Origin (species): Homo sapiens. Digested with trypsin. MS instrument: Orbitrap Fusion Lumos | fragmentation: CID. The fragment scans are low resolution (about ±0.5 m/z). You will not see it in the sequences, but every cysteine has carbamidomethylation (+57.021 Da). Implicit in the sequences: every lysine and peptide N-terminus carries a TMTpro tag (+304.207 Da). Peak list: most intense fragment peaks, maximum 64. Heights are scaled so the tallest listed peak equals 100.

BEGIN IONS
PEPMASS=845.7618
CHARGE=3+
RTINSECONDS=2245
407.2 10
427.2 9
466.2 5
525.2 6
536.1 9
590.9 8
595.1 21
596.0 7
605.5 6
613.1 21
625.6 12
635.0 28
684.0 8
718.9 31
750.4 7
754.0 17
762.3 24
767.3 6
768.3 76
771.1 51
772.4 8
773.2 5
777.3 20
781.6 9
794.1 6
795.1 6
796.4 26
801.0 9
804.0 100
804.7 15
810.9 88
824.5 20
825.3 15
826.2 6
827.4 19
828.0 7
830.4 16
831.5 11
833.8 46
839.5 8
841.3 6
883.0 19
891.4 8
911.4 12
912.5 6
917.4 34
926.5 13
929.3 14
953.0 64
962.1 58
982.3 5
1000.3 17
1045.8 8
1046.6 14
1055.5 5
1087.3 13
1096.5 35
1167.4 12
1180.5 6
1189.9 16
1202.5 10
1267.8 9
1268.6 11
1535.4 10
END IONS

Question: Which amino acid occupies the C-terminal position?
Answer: The residue is serine (S).

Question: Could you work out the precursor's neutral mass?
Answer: Applying (m/z − 1.00728) × 3 yields 2534.264 Da.

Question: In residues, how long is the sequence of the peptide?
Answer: Peptide length = 23 residues.

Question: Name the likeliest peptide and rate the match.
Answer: SRPQASSYSPAVAASSAPATHTS
Reliability: 99%
Alternative assignments: none

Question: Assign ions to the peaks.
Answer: 466.2 = b6 2+, 595.1 = y6-H2O, 596.0 = y6-H2O iso1, 613.1 = y6, 635.0 = b9 2+, 684.0 = y7, 718.9 = b11 2+, 750.4 = y16-H2O 2+, 768.3 = b12 2+, 771.1 = y8, 777.3 = b21 3+, 804.0 = b13 2+, 810.9 = b22 3+, 827.4 = b5-NH3, 830.4 = b14-H2O 2+, 839.5 = b14 2+, 883.0 = b15 2+, 917.4 = b16-H2O 2+, 926.5 = b16 2+, 929.3 = y10, 953.0 = b17-H2O 2+, 962.1 = b17 2+, 982.3 = y11-H2O, 1000.3 = y11, 1045.8 = b19 2+, 1087.3 = b20-H2O 2+, 1096.5 = b20 2+, 1268.6 = b9

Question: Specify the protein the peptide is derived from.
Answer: Isoform 2 of LIM domain-binding protein 3 (LDB3, O75112-2), residues 251 to 273.

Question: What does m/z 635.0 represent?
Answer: Peak at m/z 635.0, assigned b9 2+: the first 9 residues (SRPQASSYS), charge 2+.